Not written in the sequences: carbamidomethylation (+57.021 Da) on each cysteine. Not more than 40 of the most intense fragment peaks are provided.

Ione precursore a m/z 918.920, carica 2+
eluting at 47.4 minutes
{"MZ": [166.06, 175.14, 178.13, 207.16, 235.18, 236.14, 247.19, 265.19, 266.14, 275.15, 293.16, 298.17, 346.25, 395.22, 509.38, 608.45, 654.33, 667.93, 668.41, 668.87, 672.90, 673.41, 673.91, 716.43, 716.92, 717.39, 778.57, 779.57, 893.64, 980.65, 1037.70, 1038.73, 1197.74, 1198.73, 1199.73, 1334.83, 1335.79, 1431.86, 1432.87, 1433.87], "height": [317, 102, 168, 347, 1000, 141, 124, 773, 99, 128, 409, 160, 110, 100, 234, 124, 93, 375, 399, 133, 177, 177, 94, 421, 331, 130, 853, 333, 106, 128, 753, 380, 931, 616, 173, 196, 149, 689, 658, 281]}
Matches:
1. EYLPHCGSDGIVYGNR - low
2. EYIPHCGSDGIVYGNR - low
Mass alone cannot separate the I and L versions.
Measured neutral mass: 1835.825 Da
Ion assignments, assuming the first: y11 1197.74 | y7 778.57 | a2 265.19 | y10 1037.70 | y13 1431.86 | y13 13C 1432.87 | y11 13C 1198.73 | y13²⁺ 716.43 | b2 293.16 | y10 13C 1038.73 | y12²⁺ 667.93 | y7 13C 779.57 | y4 509.38 | y12 1334.83 | y12 13C 1335.79 | y9 980.65 | b2-H2O 275.15 | y5 608.45 | y3 346.25 | y8 893.64 | y1 175.14

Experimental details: The digesting enzyme was trypsin. Ions fragmented via HCD. Fragment tolerance: 0.5 m/z.